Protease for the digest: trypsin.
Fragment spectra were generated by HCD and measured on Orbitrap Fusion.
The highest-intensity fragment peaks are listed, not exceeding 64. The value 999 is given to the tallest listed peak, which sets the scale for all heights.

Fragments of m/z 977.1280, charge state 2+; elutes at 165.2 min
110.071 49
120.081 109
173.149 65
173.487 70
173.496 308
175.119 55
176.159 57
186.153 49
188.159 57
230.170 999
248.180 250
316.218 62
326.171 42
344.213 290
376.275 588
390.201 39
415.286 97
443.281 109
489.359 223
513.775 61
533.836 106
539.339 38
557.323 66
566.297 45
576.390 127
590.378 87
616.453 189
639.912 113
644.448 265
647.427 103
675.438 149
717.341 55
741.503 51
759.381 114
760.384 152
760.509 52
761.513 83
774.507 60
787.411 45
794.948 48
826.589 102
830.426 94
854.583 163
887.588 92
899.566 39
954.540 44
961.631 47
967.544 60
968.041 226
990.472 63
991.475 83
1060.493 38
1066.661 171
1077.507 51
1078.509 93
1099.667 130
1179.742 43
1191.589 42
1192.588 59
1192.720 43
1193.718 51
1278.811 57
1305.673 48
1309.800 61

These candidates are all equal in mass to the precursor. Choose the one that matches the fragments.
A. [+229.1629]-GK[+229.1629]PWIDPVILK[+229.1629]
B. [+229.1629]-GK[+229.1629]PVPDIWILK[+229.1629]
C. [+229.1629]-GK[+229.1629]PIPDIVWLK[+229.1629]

C, which is [+229.1629]-GK[+229.1629]PIPDIVWLK[+229.1629]. How many b and y ions does each candidate match? 5 for A, 5 for B and 16 for C.

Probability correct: 0.99
Explained peaks: 230.170 = tag ion; 326.171 = int(IPD); 376.275 = y1; 489.359 = y2; 533.836 = b6²⁺; 590.378 = b7²⁺; 616.453 = a2; 639.912 = b8²⁺; 644.448 = b2; 675.438 = y3; 741.503 = b3; 774.507 = y4; 826.589 = a4; 854.583 = b4; 887.588 = y5; 1066.661 = b6; 1099.667 = y7; 1179.742 = b7; 1278.811 = b8; 1309.800 = y9